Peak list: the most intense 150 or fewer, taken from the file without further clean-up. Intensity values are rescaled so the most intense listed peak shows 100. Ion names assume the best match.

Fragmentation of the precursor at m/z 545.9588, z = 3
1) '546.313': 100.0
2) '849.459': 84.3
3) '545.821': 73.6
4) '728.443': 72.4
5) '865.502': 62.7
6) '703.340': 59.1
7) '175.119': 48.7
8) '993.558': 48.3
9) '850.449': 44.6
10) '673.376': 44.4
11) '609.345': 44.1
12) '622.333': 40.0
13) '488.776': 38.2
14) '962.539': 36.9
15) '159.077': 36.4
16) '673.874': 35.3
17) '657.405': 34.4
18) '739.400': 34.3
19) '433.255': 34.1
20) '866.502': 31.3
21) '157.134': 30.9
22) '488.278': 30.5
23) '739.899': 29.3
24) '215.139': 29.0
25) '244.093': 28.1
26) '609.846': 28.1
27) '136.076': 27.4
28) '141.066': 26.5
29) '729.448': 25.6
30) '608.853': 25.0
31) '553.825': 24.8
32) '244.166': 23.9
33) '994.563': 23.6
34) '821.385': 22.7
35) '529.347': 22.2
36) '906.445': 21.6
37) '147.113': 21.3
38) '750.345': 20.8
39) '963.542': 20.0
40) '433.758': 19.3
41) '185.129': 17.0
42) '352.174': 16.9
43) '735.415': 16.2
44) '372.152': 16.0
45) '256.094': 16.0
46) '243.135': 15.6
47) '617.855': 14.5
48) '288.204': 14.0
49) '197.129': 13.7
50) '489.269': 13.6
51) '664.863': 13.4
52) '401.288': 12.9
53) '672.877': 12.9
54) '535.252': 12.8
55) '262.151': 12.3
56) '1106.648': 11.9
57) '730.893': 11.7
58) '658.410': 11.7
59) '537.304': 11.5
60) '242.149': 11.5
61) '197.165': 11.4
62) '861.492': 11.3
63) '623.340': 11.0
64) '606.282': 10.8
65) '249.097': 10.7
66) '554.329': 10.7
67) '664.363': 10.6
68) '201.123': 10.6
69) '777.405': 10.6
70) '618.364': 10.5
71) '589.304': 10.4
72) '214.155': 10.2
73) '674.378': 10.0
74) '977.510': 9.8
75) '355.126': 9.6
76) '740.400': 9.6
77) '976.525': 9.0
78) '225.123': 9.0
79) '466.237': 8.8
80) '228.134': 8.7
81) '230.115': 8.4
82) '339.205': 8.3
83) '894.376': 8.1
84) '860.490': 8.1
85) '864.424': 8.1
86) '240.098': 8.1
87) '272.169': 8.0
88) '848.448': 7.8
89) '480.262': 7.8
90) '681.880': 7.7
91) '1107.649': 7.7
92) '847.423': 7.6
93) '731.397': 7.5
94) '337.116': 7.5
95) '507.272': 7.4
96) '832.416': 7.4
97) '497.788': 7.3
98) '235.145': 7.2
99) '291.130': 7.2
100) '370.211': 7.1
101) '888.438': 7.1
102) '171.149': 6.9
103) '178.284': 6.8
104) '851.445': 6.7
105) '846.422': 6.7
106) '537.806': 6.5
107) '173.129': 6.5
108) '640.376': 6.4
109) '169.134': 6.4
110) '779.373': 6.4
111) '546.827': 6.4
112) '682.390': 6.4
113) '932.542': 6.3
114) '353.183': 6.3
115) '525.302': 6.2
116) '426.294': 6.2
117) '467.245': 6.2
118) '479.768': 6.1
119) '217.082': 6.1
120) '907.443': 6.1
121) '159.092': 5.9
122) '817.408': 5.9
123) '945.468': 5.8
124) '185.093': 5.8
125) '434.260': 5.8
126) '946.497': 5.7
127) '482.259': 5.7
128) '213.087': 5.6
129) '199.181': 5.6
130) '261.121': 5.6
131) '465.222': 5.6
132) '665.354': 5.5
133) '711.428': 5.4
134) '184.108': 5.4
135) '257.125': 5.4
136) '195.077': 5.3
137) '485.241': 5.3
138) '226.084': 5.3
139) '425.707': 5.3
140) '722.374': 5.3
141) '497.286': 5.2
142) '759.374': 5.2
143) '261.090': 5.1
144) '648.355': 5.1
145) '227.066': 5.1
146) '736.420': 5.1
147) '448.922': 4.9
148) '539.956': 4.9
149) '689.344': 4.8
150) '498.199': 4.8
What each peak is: 175.12 is y1 +R, 288.20 is y2 +I, 401.29 is y3 +L, 529.35 is y4 +Q, 657.41 is y5 +Q, 728.44 is y6 +A, 865.50 is y7 +H, 433.26 is y7++, 993.56 is y8 +Q, 497.29 is y8++, 1106.65 is y9 +I, 553.83 is y9++, 617.86 is y10++ +Q, 681.88 is y11++ +Q, 739.40 is y12++ +D, 159.08 is b2 +GT, 640.38 is y5-NH3, 609.35 is y10-NH3++, 673.38 is y11-NH3++, 141.07 is b2-H2O, 256.09 is b3-H2O, 722.37 is b13-H2O++, 539.96 is p-H2O+++, 370.21 is int QQI, 372.15 is int DQQ, 465.22 is int QHAQ, 507.27 is int QIQH, 433.76 is y7++ isotope, 434.26 is y7++ 2nd isotope, 554.33 is y9++ isotope, 609.85 is y10-NH3++ isotope, 658.41 is y5 isotope, 673.87 is y11-NH3++ isotope, 674.38 is y11-NH3++ 2nd isotope, 729.45 is y6 isotope, 739.90 is y12++ isotope, 740.40 is y12++ 2nd isotope, 866.50 is y7 isotope, 994.56 is y8 isotope, 1107.65 is y9 isotope
Best match: GTDQQIQHAQQLIR (confidence 99%)
Error: +3.5 ppm
Explained intensity: 38%
Bond coverage: 12 of 13

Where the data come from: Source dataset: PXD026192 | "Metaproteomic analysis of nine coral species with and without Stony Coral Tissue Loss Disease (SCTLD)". Experimental condition: organism: Pseudodiploria strigosa; material: coral nubbin (tissue with skeleton). Enzyme used for proteolysis: trypsin. These spectra were measured on Orbitrap Fusion Lumos.